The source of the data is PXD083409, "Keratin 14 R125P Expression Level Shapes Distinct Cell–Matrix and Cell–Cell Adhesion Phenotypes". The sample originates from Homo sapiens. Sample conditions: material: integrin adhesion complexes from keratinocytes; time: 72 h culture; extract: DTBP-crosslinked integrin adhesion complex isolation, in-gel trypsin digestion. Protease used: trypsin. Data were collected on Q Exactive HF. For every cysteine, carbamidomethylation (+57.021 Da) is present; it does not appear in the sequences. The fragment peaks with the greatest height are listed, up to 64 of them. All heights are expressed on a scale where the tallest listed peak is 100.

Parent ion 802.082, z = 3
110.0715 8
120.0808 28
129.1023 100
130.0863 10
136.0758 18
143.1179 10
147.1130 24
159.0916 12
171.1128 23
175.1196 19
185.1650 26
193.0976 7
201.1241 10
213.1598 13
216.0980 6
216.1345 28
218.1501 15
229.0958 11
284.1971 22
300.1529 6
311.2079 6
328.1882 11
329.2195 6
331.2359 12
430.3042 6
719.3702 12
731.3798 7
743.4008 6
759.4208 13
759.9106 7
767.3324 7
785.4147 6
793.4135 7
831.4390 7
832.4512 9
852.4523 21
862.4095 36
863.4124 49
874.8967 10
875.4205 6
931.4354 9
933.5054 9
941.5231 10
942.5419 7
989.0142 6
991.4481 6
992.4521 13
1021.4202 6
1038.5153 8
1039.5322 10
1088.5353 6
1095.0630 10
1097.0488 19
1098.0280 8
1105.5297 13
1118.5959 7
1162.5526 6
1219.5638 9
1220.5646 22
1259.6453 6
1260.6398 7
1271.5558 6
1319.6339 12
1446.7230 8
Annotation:
m/z 129.1023: y(1)-H2O+
m/z 130.0863: y(1)-NH3+
m/z 147.1130: y(1)+
m/z 159.0916: immonium W
m/z 201.1241: y(2)-NH3+
m/z 216.1345: b(2)+
m/z 218.1501: y(2)+
m/z 284.1971: VLA internal
m/z 311.2079: b(3)-H2O+
m/z 329.2195: b(3)+
m/z 331.2359: y(3)+
m/z 430.3042: y(4)+
m/z 743.4008: b(7)+
m/z 831.4390: y(15)++
m/z 874.8967: b(16)++
m/z 931.4354: b(17)++
m/z 1038.5153: y(19)++
m/z 1095.0630: y(20)++
m/z 1259.6453: b(11)+
m/z 1260.6398: y(12)+
m/z 1446.7230: y(13)+
Putative peptide: SKLDAEVSKWDDSGN[Deamidated]DIIVLAK
Certainty: strong, 85%
Competing matches: something else - very weak, 15%
PTMs: deamidation on N15
Calculated mass: 2403.2169 Da
Share of listed intensity explained: 37%
Backbone bonds with an ion: 12 of 21
Organism: Homo sapiens
Observed mass: 2403.224 Da
Order not fixed by the main ion series: S1-K2, D4-V7, S8-K9, D12-D16